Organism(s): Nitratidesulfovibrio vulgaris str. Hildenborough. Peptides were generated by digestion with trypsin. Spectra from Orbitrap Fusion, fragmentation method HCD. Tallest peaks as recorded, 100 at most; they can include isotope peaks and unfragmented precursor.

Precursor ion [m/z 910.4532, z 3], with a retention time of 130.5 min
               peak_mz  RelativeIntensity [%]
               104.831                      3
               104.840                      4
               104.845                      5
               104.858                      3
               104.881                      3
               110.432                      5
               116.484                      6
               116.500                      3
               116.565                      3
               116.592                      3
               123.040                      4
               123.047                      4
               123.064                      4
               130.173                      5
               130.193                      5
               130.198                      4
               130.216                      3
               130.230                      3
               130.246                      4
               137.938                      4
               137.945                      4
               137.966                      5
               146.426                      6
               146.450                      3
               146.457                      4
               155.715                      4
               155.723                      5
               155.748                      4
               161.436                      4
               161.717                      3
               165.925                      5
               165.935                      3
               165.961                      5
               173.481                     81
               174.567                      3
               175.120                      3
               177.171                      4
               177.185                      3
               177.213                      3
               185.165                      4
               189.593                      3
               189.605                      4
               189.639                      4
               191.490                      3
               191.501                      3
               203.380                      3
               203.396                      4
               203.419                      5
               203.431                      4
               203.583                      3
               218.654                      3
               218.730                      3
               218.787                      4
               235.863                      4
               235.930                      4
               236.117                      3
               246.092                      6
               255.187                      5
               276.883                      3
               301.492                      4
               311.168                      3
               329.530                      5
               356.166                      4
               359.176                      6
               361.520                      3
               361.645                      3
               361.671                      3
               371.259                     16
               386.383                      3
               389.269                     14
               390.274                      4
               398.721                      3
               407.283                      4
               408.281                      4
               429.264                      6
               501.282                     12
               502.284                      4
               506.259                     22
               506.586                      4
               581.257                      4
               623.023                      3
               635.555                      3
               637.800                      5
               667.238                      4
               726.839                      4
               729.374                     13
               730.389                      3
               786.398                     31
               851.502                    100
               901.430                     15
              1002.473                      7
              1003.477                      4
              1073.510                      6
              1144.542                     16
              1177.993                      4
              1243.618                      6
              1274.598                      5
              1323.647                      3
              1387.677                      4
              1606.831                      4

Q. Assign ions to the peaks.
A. 175.120: y1, 246.092: b2, 359.176: b3, 501.282: y4, 502.284: y4 iso1, 729.374: y6, 786.398: y7, 901.430: y8, 1002.473: y9, 1003.477: y9 iso1, 1073.510: y10, 1144.542: y11, 1243.618: y12, 1274.598: b13, 1387.677: b14

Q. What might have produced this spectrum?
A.
1. NMITGAAQMDGAIIVVAATDGPMPQTR: 99%

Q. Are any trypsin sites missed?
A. Missed cleavages: none.

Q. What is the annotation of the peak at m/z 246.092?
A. The ion b2 gives the peak at m/z 246.092; it corresponds to the first 2 residues (NM), charge 1+.

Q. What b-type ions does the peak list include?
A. b2, b3, b13 and b14.

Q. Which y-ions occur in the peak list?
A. y1, y4, y6, y7, y8, y9, y10, y11 and y12.